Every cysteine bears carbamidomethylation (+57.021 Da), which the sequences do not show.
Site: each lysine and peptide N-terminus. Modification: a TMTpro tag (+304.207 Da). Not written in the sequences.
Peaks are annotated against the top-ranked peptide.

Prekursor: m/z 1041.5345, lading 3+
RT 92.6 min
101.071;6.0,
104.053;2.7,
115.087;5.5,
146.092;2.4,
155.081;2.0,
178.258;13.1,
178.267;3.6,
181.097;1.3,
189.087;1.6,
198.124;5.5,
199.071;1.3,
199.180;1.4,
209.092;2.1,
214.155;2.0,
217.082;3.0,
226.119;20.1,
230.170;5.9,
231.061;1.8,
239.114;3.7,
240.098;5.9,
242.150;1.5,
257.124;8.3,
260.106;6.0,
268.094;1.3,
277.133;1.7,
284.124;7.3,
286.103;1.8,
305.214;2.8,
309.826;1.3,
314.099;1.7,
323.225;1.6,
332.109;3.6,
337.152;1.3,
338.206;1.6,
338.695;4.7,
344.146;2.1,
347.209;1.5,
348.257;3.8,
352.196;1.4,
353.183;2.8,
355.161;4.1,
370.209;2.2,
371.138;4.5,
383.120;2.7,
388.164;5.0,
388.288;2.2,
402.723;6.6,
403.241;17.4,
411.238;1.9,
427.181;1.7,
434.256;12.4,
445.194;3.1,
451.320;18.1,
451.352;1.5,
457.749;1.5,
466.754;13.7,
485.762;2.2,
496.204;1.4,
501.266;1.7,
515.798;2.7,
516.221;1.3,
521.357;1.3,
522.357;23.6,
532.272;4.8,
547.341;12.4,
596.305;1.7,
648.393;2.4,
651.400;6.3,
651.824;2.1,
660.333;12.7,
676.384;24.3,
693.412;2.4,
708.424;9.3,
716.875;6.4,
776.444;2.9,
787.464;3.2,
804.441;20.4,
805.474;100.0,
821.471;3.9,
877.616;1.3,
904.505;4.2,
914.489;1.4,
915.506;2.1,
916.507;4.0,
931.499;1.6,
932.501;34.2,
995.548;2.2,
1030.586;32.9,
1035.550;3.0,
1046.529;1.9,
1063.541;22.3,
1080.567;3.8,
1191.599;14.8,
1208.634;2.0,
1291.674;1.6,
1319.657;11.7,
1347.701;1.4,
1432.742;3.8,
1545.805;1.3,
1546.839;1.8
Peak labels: y(1) +K at 451.320; y(2) +A at 522.357; y(3) +E at 651.400; y(4) +G at 708.424; y(5) +P at 805.474; y(5)²⁺ at 403.241; y(7) +PQ at 1030.586; y(7)²⁺ at 515.798; y(10) +TSE at 1347.701; b(1) +E at 434.256; b(2) +L at 547.341; b(3) +E at 676.384; b(4) +Q at 804.441; b(5) +Q at 932.501; b(6) +M at 1063.541; b(7) +Q at 1191.599; b(8) +Q at 1319.657; b(9) +I at 1432.742; y(5)-H2O at 787.464; y(6)-NH3 at 916.507; b(5)-H2O at 914.489; a(3) at 648.393; a(4) at 776.444; a(5) at 904.505; a(6) at 1035.550; internal PG at 155.081; internal TS at 189.087; internal PQ-CO at 198.124; internal DT-H2O at 199.071; internal QI-CO at 214.155; internal DT at 217.082; internal PQ at 226.119; internal DD at 231.061; internal QI at 242.150; internal QQ at 257.124; internal QM at 260.106; internal PGE at 284.124; internal DDT-H2O at 314.099; internal DDT at 332.109; internal EPQ-H2O at 337.152; internal LDD at 344.146; internal EPQ at 355.161; internal QQI at 370.209; internal QQM at 388.164; internal LDDT at 445.194; internal QQMQ at 516.221; Imm-Q at 101.071; Imm-M at 104.053; whole tag at 305.214
First choice: ELEQQMQQILDDTSEPQPGEAK (confidence 0.99)
Calculated monoisotopic mass: 3121.5735 Da; Mass error: +2.6 ppm; Intensity explained: 75%; Cleavages seen: 16 of 21; Organism: Mus musculus; Observed mass: 3121.582 Da

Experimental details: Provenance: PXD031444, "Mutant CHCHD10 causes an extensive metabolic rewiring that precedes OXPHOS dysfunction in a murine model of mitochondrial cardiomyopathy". Sample from Mus musculus. The sample: material: heart. Digested with trypsin. How were the spectra acquired? On Orbitrap Fusion Lumos, using HCD.